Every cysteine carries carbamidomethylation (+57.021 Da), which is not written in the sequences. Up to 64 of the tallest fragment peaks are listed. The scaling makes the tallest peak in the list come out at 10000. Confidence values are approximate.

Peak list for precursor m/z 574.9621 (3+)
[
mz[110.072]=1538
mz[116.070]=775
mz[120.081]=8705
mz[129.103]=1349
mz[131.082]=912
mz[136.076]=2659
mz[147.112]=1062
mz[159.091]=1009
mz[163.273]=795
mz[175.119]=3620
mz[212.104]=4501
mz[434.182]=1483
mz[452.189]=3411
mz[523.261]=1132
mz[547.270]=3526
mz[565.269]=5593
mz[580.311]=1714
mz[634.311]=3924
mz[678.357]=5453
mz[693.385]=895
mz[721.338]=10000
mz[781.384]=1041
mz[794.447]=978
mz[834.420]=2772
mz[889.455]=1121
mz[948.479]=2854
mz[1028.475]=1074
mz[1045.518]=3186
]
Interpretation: EGHQIIPNISSWWR - 0.99
Mods: none; Precursor mass error: +0.4 ppm; Cleavages seen: 9 of 13; Measured neutral mass: 1721.864 Da; Stretches of unproven order: E1-Q4
Annotation:
y5: 721.338
b5: 565.269
b6: 678.357
internal PN: 212.104
y4: 634.311
y1: 175.119
y3: 547.270
b4: 452.189
y8: 1045.518
y7: 948.479
y6: 834.420
immonium H: 110.072
b4-H2O: 434.182
y8 2+: 523.261
b8: 889.455
y8-NH3: 1028.475
immonium W: 159.091

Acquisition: Proteolysis was carried out with trypsin. The instrument was Q Exactive.